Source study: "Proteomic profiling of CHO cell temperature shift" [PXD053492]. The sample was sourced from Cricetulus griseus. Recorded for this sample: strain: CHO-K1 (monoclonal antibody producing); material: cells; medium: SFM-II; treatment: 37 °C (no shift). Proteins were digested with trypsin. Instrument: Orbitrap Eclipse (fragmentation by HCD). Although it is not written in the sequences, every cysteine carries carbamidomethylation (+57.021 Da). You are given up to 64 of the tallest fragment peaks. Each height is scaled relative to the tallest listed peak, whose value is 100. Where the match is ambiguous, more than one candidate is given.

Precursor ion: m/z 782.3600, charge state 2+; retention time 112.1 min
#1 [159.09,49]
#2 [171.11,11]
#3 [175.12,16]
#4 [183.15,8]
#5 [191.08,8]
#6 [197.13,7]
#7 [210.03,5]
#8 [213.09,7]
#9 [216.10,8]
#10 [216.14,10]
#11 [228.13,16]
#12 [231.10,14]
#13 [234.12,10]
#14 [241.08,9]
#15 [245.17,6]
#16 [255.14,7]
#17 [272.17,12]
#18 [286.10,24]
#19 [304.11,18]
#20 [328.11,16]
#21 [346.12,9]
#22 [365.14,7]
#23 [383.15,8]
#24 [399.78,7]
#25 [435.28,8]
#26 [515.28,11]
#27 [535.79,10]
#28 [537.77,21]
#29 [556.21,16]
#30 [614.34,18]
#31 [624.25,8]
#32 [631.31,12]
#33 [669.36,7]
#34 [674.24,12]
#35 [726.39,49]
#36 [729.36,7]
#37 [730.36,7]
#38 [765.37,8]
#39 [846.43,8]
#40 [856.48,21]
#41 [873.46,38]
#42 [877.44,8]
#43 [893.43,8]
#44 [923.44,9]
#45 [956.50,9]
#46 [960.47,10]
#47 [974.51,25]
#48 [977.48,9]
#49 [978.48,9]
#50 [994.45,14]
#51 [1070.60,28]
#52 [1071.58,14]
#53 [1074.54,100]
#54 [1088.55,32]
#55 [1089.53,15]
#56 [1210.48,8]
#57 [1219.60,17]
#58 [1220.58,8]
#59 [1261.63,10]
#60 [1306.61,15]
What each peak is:
175.12,y1
272.17,y2
515.28,y4
614.34,y5
729.36,y6
977.48,y8
1074.54,y9
537.77,y9++
304.11,b3
255.14,y2-NH3
286.10,b3-H2O
159.09,imm. W
978.48,y8 isotope
Leading candidate: SSEWPTFDVGWPR
P(correct): 0.99
Also possible: none
Mods: none | Monoisotopic mass: 1562.7154 Da | Precursor mass error: -6.4 ppm | Backbone bonds with an ion: 8 of 12 | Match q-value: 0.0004 | Observed mass: 1562.705 Da